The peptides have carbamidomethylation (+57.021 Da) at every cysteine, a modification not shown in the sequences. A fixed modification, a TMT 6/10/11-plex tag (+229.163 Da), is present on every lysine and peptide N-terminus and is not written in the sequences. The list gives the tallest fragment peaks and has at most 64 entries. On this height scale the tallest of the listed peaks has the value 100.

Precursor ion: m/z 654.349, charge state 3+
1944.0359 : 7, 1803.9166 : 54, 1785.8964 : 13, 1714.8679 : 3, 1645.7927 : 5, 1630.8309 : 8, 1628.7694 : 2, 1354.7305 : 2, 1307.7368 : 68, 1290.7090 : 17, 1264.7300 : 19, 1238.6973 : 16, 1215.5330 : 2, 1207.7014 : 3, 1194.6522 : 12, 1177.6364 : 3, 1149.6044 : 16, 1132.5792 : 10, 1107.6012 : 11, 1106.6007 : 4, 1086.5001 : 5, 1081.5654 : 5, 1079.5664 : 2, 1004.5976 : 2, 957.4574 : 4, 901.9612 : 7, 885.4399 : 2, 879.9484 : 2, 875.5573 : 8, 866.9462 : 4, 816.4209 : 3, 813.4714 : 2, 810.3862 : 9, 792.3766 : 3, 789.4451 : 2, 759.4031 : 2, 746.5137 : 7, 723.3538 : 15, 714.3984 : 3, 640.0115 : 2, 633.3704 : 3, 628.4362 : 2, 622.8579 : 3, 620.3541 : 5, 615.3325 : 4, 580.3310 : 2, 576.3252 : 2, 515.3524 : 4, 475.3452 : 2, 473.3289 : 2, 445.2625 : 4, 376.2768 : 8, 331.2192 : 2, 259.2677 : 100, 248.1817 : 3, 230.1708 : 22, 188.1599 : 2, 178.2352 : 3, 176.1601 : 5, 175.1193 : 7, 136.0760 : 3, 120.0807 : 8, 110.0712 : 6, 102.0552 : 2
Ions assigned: intact tag 230.1708, y8 1238.6973, b4 723.3538, b5 810.3862, imm. F 120.0807, y11 1630.8309, y5 875.5573, y4 746.5137, y1 175.1193, b7 1086.5001, y2-NH3 515.3524, b6 957.4574, b2 445.2625, imm. Y 136.0760, b5-H2O 792.3766, b8 1215.5330, y3-NH3 628.4362, b1 331.2192, a3 580.3310, imm. E 102.0552, y6 1004.5976
Matches:
- TNYDSFEETIKR - near certain
Molecular formula: C81[13C]8H139N19[15N]2O28
Calculated monoisotopic mass: 1960.0308 Da
Matched intensity: 24%
Backbone bonds with an ion: 8 of 11
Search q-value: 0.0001
Organism: Bacillus subtilis
Observed mass: 1960.025 Da
Order taken from the database: Y3-D4, T9-K11

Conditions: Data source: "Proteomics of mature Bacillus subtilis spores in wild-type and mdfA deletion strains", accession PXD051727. The sample comes from Bacillus subtilis PY79. Conditions of this sample: strain: PY79; material: mature spores; extract: high pH reversed-phase peptide fraction; fraction: 3. enzyme=trypsin. Analysis was carried out on Orbitrap Fusion.